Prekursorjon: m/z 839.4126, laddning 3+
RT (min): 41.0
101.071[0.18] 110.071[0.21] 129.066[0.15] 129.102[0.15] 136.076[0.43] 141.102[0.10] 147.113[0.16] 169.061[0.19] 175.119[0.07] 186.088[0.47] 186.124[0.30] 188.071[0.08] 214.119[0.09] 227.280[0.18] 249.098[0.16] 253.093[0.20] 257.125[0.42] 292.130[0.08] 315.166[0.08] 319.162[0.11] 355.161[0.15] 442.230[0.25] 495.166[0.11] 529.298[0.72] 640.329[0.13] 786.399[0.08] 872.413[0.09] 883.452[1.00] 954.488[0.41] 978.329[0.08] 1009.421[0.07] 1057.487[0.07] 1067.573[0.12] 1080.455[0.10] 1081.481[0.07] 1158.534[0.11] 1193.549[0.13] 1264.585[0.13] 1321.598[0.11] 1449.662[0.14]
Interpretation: GQALAMYHGQTYQIAPEQPLGDK
Conf.: 0.99
Modified residues: none
Calculated mass: 2515.2166 Da
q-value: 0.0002
Measured neutral mass: 2515.216 Da
Peptide ends: one end was not made by the enzyme
Order not shown by the fragments: G1-Q2, L4-H8, G9-Q10, E17-Q18, P19-L20, G21-D22
Ion assignments: [(147.113, "y1"), (319.162, "y3"), (529.298, "y5"), (786.399, "y7"), (883.452, "y8"), (442.230, "y8(2+)"), (954.488, "y9"), (1067.573, "y10"), (186.088, "b2"), (257.125, "b3"), (872.413, "b8"), (1057.487, "b10"), (1158.534, "b11"), (1321.598, "b12"), (1449.662, "b13"), (129.102, "y1-H2O"), (640.329, "y6-NH3"), (169.061, "b2-NH3"), (292.130, "int YQ"), (355.161, "int PEQ"), (101.071, "imm(Q)"), (110.071, "imm(H)"), (136.076, "imm(Y)")]

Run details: Protease: trypsin. MS/MS fragmentation: HCD.